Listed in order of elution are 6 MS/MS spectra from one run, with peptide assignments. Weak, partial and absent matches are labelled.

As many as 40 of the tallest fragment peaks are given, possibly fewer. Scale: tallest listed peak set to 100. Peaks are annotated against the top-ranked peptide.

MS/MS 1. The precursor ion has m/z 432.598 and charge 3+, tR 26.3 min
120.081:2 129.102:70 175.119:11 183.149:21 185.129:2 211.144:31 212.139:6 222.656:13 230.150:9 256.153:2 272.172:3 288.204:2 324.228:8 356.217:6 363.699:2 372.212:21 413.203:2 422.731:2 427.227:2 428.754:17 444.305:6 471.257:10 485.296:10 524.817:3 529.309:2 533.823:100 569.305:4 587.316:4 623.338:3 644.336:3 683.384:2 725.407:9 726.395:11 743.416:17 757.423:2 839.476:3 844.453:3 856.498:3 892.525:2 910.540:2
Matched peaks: y1+ 175.12, y3+ 444.31, y3++ 222.66, y6+ 743.42, y6++ 372.21, y7+ 856.50, y7++ 428.75, y8++ 485.30, y9++ 533.82, y9+++ 356.22, b2+ 230.15, y6-H2O+ 725.41, y6-NH3+ 726.40, y6-NH3++ 363.70, y7-NH3+ 839.48, y9-H2O++ 524.82, b2-H2O+ 212.14, internal PL-CO 183.15, internal PL 211.14, internal PLL 324.23, internal LPSD 413.20, internal PSDLR 569.31, internal PLLPSD 623.34
Top candidate: TKPLLPSDLRR 0.99

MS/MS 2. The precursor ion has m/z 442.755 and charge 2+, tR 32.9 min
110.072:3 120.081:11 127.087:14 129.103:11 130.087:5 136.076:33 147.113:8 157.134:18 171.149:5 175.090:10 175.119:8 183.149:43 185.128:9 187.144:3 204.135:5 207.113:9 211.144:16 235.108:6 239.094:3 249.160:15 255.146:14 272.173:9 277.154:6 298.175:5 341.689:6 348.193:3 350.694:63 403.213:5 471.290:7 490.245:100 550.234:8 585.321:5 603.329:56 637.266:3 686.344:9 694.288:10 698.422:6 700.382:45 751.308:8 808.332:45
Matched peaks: y1+ 175.12, y2+ 272.17, y3+ 403.21, y4+ 490.25, y5+ 603.33, y6+ 700.38, y6++ 350.69, b2+ 185.13, y2-NH3+ 255.15, y5-H2O+ 585.32, y6-H2O++ 341.69, a2+ 157.13, internal PL-CO 183.15, internal PL 211.14, internal PLS 298.18
Top candidate: LAPLSMPR 0.99

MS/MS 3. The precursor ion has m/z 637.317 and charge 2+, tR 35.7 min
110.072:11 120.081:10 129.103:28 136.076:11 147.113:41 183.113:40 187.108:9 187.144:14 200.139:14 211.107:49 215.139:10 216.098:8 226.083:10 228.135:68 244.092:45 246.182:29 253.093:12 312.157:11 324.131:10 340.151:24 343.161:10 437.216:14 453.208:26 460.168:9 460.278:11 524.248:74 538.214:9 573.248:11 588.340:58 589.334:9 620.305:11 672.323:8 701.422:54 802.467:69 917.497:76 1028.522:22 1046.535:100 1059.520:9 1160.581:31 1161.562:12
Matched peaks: b2+ 228.14, b5+ 573.25, b2-NH3+ 211.11, b3-NH3+ 340.15, a2+ 200.14
Top candidate: LNEDTIQDVVQ 0.60

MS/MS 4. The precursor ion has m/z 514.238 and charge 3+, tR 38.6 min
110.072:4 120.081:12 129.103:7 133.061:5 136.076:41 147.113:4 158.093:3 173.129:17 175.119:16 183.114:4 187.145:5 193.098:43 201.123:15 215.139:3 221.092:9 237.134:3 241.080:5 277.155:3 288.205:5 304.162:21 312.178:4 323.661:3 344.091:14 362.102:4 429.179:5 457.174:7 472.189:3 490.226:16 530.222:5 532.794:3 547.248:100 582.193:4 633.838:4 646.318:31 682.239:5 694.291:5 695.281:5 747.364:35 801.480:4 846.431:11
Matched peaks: y1+ 175.12, y2+ 304.16, y4+ 490.23, y5+ 547.25, y6+ 646.32, y6++ 323.66, y7+ 747.36, y8+ 846.43, b4+ 582.19, y1-NH3+ 158.09, y5-NH3+ 530.22, internal VT-CO 173.13, internal VT-H2O 183.11, internal VT 201.12, imm. Y 136.08
Top candidate: [Acetyl]-YSEC[Carbamidomethyl]IVTVGGEER 0.99

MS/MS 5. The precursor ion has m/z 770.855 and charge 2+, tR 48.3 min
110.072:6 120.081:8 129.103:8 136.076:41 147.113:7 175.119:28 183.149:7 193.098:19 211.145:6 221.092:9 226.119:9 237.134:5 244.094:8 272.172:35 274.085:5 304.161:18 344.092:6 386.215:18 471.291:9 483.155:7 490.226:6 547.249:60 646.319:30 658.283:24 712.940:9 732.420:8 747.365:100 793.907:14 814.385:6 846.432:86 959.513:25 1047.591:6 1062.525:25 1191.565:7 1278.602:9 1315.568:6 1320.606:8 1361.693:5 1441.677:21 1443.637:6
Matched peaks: y1+ 175.12, y2+ 304.16, y4+ 490.23, y5+ 547.25, y6+ 646.32, y7+ 747.37, y8+ 846.43, y9+ 959.51, internal GGE 244.09, imm. Y 136.08
Top candidate: [Acetyl]-YSEC[Carbamidomethyl]IVTVGGEER 0.99

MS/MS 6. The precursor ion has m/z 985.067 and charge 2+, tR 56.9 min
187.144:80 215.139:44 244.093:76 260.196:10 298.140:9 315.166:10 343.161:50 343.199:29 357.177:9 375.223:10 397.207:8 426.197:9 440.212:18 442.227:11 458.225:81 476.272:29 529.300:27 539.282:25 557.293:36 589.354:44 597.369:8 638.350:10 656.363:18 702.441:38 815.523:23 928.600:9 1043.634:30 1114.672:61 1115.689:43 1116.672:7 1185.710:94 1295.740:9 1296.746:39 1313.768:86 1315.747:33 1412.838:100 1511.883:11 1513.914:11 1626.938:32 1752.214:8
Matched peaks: y2+ 260.20, y3+ 375.22, y4+ 476.27, y5+ 589.35, y6+ 702.44, y7+ 815.52, y8+ 928.60, y9+ 1043.63, y10+ 1114.67, y11+ 1185.71, y12+ 1313.77, y13+ 1412.84, y15+ 1626.94, b2+ 215.14, b3+ 343.20, b4+ 458.23, b5+ 557.29, b6+ 656.36, y12-NH3+ 1296.75, b4-H2O+ 440.21, b5-H2O+ 539.28, b6-H2O+ 638.35, a2+ 187.14, a5+ 529.30, internal QD 244.09, internal QDV 343.16, internal IQD 357.18, internal QDVV 442.23
Top candidate: TIQDVVQAADLLLLTDLK 0.99

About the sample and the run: Biological source: Homo sapiens. Fragmentation: HCD.